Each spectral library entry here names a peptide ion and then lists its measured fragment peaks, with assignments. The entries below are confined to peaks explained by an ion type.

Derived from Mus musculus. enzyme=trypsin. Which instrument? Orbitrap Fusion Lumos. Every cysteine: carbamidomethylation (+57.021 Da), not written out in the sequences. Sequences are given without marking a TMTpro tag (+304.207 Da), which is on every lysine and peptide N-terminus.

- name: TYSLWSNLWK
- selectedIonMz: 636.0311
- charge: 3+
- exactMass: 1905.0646
#m/e rel_int label
136.076 0.05 Y immonium
159.092 1.00 W immonium
202.083 0.07 SN internal
305.215 0.13 whole tag
310.690 0.07 y2-NH3^2
406.264 0.15 b1
451.322 0.70 y1
569.325 0.16 b2
628.364 0.07 a3
638.347 0.17 b3-H2O
656.360 0.52 b3
750.482 0.04 y3
751.430 0.13 b4-H2O
769.445 0.52 b4
955.527 0.03 b5
1024.551 0.04 b6-H2O
1025.562 0.04 b6-H2O 13C
1042.559 0.03 b6
$$$$
Certainty: 99%

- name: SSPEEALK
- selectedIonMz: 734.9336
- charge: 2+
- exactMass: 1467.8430
#m/e rel_int label
199.109 0.13 PE-CO internal
227.103 0.14 PE internal
305.216 0.47 whole tag
392.248 0.49 b1
451.326 1.00 y1
461.267 0.13 b2-H2O
479.280 0.54 b2
564.409 0.40 y2
635.445 0.39 y3
705.375 0.30 b4
764.483 0.21 y4
834.424 0.81 b5
905.460 0.62 b6
990.585 0.63 y6
1018.539 0.41 b7
1077.620 0.22 y7
$$$$
Certainty: 99%

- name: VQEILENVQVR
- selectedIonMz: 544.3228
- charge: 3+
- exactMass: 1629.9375
#m/e rel_int label
404.287 0.89 b1
615.364 0.55 y5
661.389 1.00 b3
744.413 0.72 y6
$$$$
Certainty: 99%

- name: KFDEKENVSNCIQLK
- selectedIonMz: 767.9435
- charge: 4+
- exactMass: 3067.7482
#m/e rel_int label
101.072 0.13 Q immonium
120.081 0.46 F immonium
305.216 0.27 whole tag
451.323 1.00 y1
500.314 0.17 b3^2
564.409 0.58 y2
602.024 0.20 b7^3
664.060 0.12 b9^3
675.441 0.18 y3-NH3
692.470 0.26 y3
805.547 0.14 y4
902.538 0.18 b7^2
965.584 0.26 y5
$$$$
Certainty: 90%